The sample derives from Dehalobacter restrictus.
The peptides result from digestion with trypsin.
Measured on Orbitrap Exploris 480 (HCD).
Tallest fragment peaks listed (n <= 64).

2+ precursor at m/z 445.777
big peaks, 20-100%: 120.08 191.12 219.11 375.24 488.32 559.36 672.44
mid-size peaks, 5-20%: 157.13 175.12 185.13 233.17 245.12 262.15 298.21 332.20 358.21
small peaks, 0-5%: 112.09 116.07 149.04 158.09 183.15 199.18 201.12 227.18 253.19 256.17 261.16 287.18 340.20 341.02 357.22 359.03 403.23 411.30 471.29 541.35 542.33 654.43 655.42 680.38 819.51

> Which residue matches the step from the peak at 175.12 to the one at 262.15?
The spacing of 87.03 matches serine (S), whose residue mass is 87.03.

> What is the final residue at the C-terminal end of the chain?
That is arginine (R).

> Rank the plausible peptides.
  AFLALLSR - 99%

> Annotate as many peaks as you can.
- 175.12: y(1)
- 262.15: y(2)
- 375.24: y(3)
- 488.32: y(4)
- 559.36: y(5)
- 672.44: y(6)
- 819.51: y(7)
- 219.11: b(2)
- 332.20: b(3)
- 403.23: b(4)
- 158.09: y(1)-NH3
- 245.12: y(2)-NH3
- 357.22: y(3)-H2O
- 358.21: y(3)-NH3
- 471.29: y(4)-NH3
- 541.35: y(5)-H2O
- 542.33: y(5)-NH3
- 654.43: y(6)-H2O
- 655.42: y(6)-NH3
- 191.12: a(2)
- 157.13: internal LA-CO
- 185.13: internal LA
- 199.18: internal LL-CO
- 201.12: internal LS
- 227.18: internal LL
- 233.17: internal FL-CO
- 261.16: internal FL
- 298.21: internal LAL
- 411.30: internal LALL
- 112.09: imm. R-NH3
- 120.08: imm. F

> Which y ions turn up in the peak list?
y1, y2, y3, y4, y5, y6 and y7.

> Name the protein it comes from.
UPF0173 metal-dependent hydrolase GQ588_09280 (GQ588_09280, A0A857DJY8), residues 206 to 213.

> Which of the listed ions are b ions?
b2, b3 and b4.

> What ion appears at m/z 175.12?
The m/z 175.12 peak is y(1), meaning the last residue (R), charge 1+.